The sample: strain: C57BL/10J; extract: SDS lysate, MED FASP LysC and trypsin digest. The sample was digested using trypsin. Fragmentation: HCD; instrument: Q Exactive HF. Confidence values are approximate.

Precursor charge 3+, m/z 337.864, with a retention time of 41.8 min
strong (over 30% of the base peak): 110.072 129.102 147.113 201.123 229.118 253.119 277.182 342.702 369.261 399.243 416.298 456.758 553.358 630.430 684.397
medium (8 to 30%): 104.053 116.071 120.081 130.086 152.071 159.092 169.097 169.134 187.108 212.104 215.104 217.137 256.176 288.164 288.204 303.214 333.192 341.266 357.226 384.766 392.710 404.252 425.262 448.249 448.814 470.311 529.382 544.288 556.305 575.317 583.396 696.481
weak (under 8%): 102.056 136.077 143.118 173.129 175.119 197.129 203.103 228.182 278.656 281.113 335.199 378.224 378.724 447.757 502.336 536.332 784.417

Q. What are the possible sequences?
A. VDLMHLRK
Estimated probability: 99%

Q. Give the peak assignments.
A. 104.053 (Imm-M), 110.072 (Imm-H), 129.102 (y1-H2O), 130.086 (y1-NH3), 147.113 (y1), 187.108 (a2), 201.123 (int DL-CO), 215.104 (b2), 229.118 (int DL), 277.182 (y4^2+), 303.214 (y2), 342.702 (y5^2+), 399.243 (y6^2+), 416.298 (y3), 447.757 (y7-H2O^2+), 448.249 (y7-NH3^2+), 456.758 (y7^2+), 536.332 (y4-NH3), 553.358 (y4), 684.397 (y5)

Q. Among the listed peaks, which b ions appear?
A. b2.

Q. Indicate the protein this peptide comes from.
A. Ras-related protein M-Ras (Mras, O08989), residues 128 to 135.